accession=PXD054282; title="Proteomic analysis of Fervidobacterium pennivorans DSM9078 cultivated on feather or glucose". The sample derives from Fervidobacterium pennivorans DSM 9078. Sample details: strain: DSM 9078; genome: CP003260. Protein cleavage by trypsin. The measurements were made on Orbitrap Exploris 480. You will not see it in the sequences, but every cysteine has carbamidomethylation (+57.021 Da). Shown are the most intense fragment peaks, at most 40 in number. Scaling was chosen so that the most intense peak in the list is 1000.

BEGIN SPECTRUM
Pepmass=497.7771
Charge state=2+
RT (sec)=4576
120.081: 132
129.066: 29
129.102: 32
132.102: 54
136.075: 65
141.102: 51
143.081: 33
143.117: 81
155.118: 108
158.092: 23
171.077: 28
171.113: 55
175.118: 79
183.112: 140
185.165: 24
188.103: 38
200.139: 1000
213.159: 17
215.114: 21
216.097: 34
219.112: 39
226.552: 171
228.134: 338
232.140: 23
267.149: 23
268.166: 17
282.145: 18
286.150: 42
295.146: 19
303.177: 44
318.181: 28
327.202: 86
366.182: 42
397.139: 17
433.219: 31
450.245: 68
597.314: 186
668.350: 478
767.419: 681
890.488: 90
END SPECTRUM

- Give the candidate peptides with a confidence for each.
  - NIVAFFAGR, 99%

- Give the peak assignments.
  m/z 120.081: imm(F)
m/z 129.066: internal AG
m/z 143.117: internal VA-CO
m/z 158.092: y1-NH3
m/z 171.113: internal VA
m/z 175.118: y1
m/z 185.165: internal IV-CO
m/z 200.139: a2
m/z 213.159: internal IV
m/z 215.114: y2-NH3
m/z 219.112: internal AF
m/z 228.134: b2
m/z 232.140: y2
m/z 267.149: internal FF-CO
m/z 286.150: y3-NH3
m/z 295.146: internal FF
m/z 303.177: y3
m/z 318.181: internal VAF
m/z 327.202: b3
m/z 366.182: internal AFF
m/z 433.219: y4-NH3
m/z 450.245: y4
m/z 597.314: y5
m/z 668.350: y6
m/z 767.419: y7